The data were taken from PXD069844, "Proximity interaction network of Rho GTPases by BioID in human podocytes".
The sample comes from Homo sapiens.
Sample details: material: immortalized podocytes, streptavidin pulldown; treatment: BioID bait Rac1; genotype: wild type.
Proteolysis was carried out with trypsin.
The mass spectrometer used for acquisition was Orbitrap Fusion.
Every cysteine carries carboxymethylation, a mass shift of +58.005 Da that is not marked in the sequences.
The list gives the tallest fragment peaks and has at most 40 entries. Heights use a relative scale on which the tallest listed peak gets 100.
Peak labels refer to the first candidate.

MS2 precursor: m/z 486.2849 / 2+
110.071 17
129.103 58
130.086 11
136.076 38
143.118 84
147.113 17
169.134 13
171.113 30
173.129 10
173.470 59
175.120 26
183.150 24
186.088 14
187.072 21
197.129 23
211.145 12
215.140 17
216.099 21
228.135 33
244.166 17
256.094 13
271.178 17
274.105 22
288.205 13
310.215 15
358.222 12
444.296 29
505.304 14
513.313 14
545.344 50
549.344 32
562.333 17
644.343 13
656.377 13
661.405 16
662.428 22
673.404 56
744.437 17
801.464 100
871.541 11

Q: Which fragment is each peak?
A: 175.12 = y1 +R; 288.21 = y2 +L; 444.30 = y4 +GV; 545.34 = y5 +T; 673.40 = y6 +Q; 744.44 = y7 +A; 801.46 = y8 +G; 171.11 = b2 +GL; 228.14 = b3 +G; 271.18 = y2-NH3; 656.38 = y6-NH3; 143.12 = a2

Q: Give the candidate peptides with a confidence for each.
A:
1. GLGAQTGVLR: high

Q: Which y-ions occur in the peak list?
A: y1, y2, y4, y5, y6, y7 and y8.